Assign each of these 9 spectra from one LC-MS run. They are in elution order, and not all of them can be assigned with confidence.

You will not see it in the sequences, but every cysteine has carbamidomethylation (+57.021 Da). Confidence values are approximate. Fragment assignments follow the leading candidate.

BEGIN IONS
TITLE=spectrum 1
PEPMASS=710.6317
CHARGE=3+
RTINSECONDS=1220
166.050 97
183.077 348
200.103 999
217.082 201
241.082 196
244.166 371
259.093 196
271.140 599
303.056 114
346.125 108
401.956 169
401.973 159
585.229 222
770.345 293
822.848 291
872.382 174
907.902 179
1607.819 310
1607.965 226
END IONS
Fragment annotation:
y2	244.166
y5	585.229
y7	770.345
b2	200.103
b3	271.140
b2-NH3	183.077
internal SE	217.082
internal EE-H2O	241.082
internal EE	259.093
internal SEE	346.125
Peptide: AQAVSEEEEEEEGKSSS(+79.97)PK
P(correct): 0.65
Other possibilities: AQAVSEEEEEEEGKS(+79.97)SSPK, probability 0.10; AQAVSEEEEEEEGKSS(+79.97)SPK, probability 0.10
The site of the modification is ambiguous.
Species: Homo sapiens

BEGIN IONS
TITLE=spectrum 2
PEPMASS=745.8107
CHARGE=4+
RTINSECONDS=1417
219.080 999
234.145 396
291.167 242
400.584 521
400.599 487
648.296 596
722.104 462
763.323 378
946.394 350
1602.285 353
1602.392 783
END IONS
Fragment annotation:
y2	234.145
y3	291.167
y6	648.296
y7	763.323
b2	219.080
Peptide: M(+15.99)ATLTSGGEKPNKDLESCS(+79.97)DDDNQGSK
P(correct): 0.25
Other possibilities: M(+15.99)ATLTSGGEKPNKDLES(+79.97)CSDDDNQGSK, probability 0.20; M(+15.99)ATLTS(+79.97)GGEKPNKDLESCSDDDNQGSK, probability 0.05; another sequence or form, probability 0.50
The site of the modification is ambiguous.

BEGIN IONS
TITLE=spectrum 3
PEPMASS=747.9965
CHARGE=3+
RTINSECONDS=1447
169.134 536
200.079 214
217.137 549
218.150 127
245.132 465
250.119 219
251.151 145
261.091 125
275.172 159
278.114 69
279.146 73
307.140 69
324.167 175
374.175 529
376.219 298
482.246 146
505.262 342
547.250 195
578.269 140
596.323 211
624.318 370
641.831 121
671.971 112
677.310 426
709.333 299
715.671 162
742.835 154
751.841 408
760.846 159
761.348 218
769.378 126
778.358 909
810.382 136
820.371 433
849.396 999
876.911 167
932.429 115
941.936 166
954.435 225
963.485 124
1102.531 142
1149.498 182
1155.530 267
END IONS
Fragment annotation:
y2	218.150
y3	275.172
y4	376.219
y5	505.262
y7	677.310
y8	778.358
y9	849.396
b2	245.132
b3	374.175
b5	624.318
b7	810.382
b9	954.435
y17-H3PO4^2	760.846
b17-H3PO4^2	820.371
a2	217.137
a5	596.323
internal LH	251.151
internal ME	261.091
y17-H3PO4^2 M+1	761.348
Peptide: LMELHGEGSSS(+79.97)GKATGDETGAK
P(correct): 0.50
Other possibilities: LMELHGEGSS(+79.97)SGKATGDETGAK, probability 0.40; LMELHGEGS(+79.97)SSGKATGDETGAK, probability 0.05
The site of the modification is ambiguous.
Species: Homo sapiens

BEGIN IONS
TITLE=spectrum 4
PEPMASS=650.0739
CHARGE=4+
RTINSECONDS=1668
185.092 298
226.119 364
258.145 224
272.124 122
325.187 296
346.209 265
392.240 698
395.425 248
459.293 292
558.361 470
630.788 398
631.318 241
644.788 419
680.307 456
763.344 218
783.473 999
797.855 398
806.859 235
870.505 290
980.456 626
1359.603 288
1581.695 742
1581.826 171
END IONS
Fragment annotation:
y3	346.209
y4	459.293
y5	558.361
y7	783.473
y7^2	392.240
y8	870.505
b11^2	644.788
b12	1359.603
b12^2	680.307
y2-NH3	258.145
b9-H3PO4	980.456
b12-H3PO4^2	631.318
b14-H2O^2	763.344
b15-H2O^2	806.859
internal PS	185.092
internal PQ	226.119
internal PSS	272.124
internal PQV	325.187
Peptide: TDSQSVRHS(+79.97)PIAPSSPSPQVLAQK
P(correct): 0.50
Other possibilities: TDS(+79.97)QSVRHSPIAPSSPSPQVLAQK, probability 0.20; TDSQS(+79.97)VRHSPIAPSSPSPQVLAQK, probability 0.15; another sequence or form, probability 0.15
The site of the modification is ambiguous.
Species: Homo sapiens

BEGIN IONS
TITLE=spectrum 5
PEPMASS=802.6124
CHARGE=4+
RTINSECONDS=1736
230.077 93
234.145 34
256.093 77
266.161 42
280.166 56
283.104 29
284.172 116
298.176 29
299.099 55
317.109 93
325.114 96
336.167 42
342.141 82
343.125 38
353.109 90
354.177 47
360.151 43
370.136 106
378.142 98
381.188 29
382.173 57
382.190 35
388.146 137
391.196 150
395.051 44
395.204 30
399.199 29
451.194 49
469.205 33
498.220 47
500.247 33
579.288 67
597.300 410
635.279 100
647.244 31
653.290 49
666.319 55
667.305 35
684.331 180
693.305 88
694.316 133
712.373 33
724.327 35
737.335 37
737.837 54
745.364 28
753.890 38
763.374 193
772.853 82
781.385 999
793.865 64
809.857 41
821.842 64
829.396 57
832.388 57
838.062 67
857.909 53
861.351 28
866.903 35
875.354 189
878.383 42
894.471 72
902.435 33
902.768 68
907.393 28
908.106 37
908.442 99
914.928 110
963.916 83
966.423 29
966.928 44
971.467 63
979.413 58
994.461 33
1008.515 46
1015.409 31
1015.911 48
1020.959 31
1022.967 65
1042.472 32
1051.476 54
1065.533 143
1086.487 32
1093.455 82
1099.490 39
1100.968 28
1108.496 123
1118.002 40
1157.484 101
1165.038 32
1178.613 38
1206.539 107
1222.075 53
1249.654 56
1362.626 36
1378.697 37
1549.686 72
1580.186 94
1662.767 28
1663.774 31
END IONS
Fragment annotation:
y2	284.172
y4	500.247
y5	597.300
y6	684.331
y7	781.385
y7^2	391.196
y8	894.471
y9	1008.515
y10	1065.533
y11	1178.613
y12	1249.654
y13	1378.697
y23^2	1222.075
b3	230.077
b4	317.109
b5	388.146
b20^2	1015.409
b23^2	1157.484
y2-H2O	266.161
y3-H2O	395.204
y5-H2O	579.288
y6-H2O	666.319
y7-H2O	763.374
y7-H2O^2	382.190
y14-NH3^2	745.364
b4-H2O	299.099
b5-H2O	370.136
b8-H3PO4	667.305
b20-H3PO4^2	966.423
b21-H3PO4^2	1022.967
b22-H3PO4^2	1051.476
b23-H3PO4^2	1108.496
b24-H3PO4^2	1165.038
a5	360.151
internal LPS-H2O	280.166
internal LPS	298.176
internal PLS(+79.97)	378.142
internal PSEH	451.194
internal PSPSE	498.220
internal PSPSEH	635.279
internal PLS(+79.97)PGD	647.244
b20-H3PO4^2 M+1	966.928
b20^2 M+1	1015.911
Peptide: GGDSAPLS(+79.97)PGDKEDASHQEALGNLPSPSEHK
P(correct): 0.95
Other possibilities: none close
Intensity explained: 57%; Cleavages seen: 15 of 30; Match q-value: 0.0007; Species: Homo sapiens; Order not shown by the fragments: G1-D3, P6-S8, P9-Q18, S28-E29, H30-K31

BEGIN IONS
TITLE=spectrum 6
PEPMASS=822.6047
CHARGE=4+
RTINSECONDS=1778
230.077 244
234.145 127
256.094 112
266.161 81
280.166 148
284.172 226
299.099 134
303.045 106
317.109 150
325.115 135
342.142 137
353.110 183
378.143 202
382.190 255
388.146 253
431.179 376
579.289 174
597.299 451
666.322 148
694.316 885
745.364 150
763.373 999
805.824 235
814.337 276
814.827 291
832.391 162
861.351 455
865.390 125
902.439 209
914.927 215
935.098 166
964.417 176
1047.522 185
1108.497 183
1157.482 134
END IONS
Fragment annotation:
y2	284.172
y5	597.299
y7	861.351
y7^2	431.179
b3	230.077
b4	317.109
b5	388.146
b23^2	1157.482
y2-H2O	266.161
y5-H2O	579.289
y6-H3PO4	666.322
y7-H3PO4	763.373
y7-H3PO4^2	382.190
y10-H3PO4	1047.522
b4-H2O	299.099
b23-H3PO4^2	1108.497
internal PLS(+79.97)	378.143
Peptide: GGDSAPLS(+79.97)PGDKEDASHQEALGNLPS(+79.97)PSEHK
P(correct): 0.75
Other possibilities: GGDSAPLSPGDKEDAS(+79.97)HQEALGNLPS(+79.97)PSEHK, probability 0.10
The site of the modification is ambiguous.
Species: Homo sapiens

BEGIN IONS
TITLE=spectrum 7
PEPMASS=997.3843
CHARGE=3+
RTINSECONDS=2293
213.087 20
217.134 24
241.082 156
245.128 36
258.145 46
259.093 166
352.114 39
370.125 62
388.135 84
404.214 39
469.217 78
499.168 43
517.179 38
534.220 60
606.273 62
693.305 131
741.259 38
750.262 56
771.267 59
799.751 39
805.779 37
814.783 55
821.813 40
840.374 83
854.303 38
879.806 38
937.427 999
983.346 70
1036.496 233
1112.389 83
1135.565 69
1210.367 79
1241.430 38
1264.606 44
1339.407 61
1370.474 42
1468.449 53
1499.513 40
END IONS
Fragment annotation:
y3	404.214
y5	606.273
y6	693.305
y7	840.374
y8	937.427
y8^2	469.217
y9	1036.496
y10	1135.565
y11	1264.606
b7	771.267
b10	1210.367
b11	1339.407
b12	1468.449
y2-NH3	258.145
b8-H3PO4	854.303
b9-H3PO4	983.346
b10-H3PO4	1112.389
b11-H3PO4	1241.430
b12-H3PO4	1370.474
b13-H3PO4	1499.513
b13-H3PO4^2	750.262
b14-H3PO4^2	814.783
internal PF-CO	217.134
internal EE-H2O	241.082
internal PF	245.128
internal EE	259.093
internal EEE-H2O	370.125
internal EEE	388.135
internal EEEE	517.179
internal PFSSD	534.220
Peptide: RS(+79.97)STSGDT(+79.97)EEEEEEEVVPFSSDEQK
P(correct): 0.25
Other possibilities: RSS(+79.97)TSGDT(+79.97)EEEEEEEVVPFSSDEQK, probability 0.25; RSSTS(+79.97)GDT(+79.97)EEEEEEEVVPFSSDEQK, probability 0.25; RSST(+79.97)SGDT(+79.97)EEEEEEEVVPFSSDEQK, probability 0.10; another sequence or form, probability 0.15
The site of the modification is ambiguous.
Species: Homo sapiens

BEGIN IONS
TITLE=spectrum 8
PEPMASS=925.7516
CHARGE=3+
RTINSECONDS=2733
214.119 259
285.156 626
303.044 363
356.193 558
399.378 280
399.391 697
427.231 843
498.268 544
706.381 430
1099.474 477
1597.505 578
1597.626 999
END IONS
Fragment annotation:
y6	706.381
y9	1099.474
b3	214.119
b4	285.156
b5	356.193
b6	427.231
b7	498.268
Peptide: AAAAAAAATMALAAPSS(+79.97)PTPES(+79.97)PTM(+15.99)LTK
P(correct): 0.45
Other possibilities: AAAAAAAATMALAAPS(+79.97)SPTPES(+79.97)PTM(+15.99)LTK, probability 0.20; AAAAAAAATMALAAPSSPT(+79.97)PES(+79.97)PTM(+15.99)LTK, probability 0.15; another sequence or form, probability 0.20
The site of the modification is ambiguous.
Species: Homo sapiens

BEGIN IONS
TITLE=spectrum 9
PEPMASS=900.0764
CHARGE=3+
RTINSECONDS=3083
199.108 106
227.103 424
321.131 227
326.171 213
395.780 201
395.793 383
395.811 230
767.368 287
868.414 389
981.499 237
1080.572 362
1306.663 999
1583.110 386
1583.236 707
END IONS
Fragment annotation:
y6	767.368
y7	868.414
y8	981.499
y9	1080.572
y11	1306.663
internal PE-CO	199.108
internal PE	227.103
internal PEV	326.171
Peptide: TSTFCGT(+79.97)PEFLAPEVLTQEAYTR
P(correct): 0.25
Other possibilities: TS(+79.97)TFCGTPEFLAPEVLTQEAYTR, probability 0.20; TST(+79.97)FCGTPEFLAPEVLTQEAYTR, probability 0.05; T(+79.97)STFCGTPEFLAPEVLTQEAYTR, probability 0.05; another sequence or form, probability 0.45
The site of the modification is ambiguous.

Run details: The sample analysed here came from Homo sapiens. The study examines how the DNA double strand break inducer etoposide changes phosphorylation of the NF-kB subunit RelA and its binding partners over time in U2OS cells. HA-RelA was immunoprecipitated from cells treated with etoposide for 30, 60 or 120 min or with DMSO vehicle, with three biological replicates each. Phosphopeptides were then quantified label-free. Sample details: strain: U2OS; material: cells; genotype: stable HA-RelA expression; treatment: etoposide; dose: 50 µM; time: 120 min; medium: DMEM with 10% FBS; extract: anti-HA RelA immunoprecipitation, TiO2 phosphopeptide enrichment. The digestion used trypsin. The instrument in this experiment was Q Exactive HF; ions were fragmented by HCD.